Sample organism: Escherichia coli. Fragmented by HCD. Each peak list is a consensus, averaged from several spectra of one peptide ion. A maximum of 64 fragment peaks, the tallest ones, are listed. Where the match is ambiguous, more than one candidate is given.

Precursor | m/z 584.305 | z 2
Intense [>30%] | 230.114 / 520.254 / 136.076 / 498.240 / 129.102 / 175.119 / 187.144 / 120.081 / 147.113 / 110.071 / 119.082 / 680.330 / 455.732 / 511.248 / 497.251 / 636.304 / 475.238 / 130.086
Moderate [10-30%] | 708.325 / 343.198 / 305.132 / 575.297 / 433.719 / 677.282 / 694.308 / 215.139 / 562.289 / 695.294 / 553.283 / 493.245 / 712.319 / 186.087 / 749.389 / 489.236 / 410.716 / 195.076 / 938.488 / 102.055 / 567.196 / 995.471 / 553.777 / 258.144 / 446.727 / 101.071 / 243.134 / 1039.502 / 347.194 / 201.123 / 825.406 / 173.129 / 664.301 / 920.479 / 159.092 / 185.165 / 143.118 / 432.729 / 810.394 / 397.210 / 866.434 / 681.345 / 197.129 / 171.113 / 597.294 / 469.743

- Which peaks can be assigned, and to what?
  147.113 [y(1) +K], 347.194 [y(3) +AE], 712.319 [y(6) +D[Cation:K]VI], 825.406 [y(7) +I], 938.488 [y(8) +L], 469.743 [y(8)^2], 230.114 [b(2) +TQ], 343.198 [b(3) +L], 708.325 [b(6) +ID[Cation:K]V], 129.102 [y(1)-18], 130.086 [y(1)-17], 258.144 [y(2)-18], 694.308 [y(6)-18], 695.294 [y(6)-17], 920.479 [y(8)-18], 680.330 [a(6)], 575.297 [prec-18^2], 101.071 [immonium Q], 102.055 [immonium E]

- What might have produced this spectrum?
  TQLIDVIAEK plus a potassium ion in place of a proton (+37.956 Da), site not determined
Estimated confidence: 0.99
Alternative assignments: none found